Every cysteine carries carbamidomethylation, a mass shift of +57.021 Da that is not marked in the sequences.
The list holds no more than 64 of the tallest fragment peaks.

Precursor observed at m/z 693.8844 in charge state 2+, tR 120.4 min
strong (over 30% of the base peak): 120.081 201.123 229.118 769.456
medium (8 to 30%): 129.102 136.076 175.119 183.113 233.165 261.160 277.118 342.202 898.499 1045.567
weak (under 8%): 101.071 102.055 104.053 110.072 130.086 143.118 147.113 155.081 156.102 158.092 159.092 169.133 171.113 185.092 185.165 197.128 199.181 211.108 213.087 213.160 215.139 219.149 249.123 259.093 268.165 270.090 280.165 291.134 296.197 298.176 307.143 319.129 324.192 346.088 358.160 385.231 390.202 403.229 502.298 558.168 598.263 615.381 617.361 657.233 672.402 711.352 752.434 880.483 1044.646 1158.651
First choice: EVLFEPGLVLDR
How sure: confident
Chemical formula: C64H103N15O19
Calculated mass: 1385.7555 Da
Error: -0.9 ppm
Explained intensity: 74%
Measured neutral mass: 1385.754 Da
Matched peaks:
102.055,a1
120.081,immonium F
143.118,internal GL-CO
155.081,internal PG
158.092,y1-NH3
171.113,internal GL
175.119,y1
185.165,internal VL-CO
201.123,a2
211.108,b2-H2O
213.160,internal VL
229.118,b2
233.165,internal LF-CO
249.123,internal FE-CO
261.160,internal LF
268.165,internal PGL
277.118,internal FE
324.192,b3-H2O
342.202,b3
385.231,y7++
390.202,internal LFE
403.229,y3
502.298,y4
615.381,y5
672.402,y6
752.434,y7-NH3
769.456,y7
880.483,y8-H2O
898.499,y8
1045.567,y9
1158.651,y10

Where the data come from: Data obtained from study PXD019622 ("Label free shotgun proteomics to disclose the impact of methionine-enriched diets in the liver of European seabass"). The sample was prepared from Dicentrarchus labrax. Experimental condition: material: liver; time: 85 days of feeding. The protease here was trypsin. Note that the instrument was Q Exactive.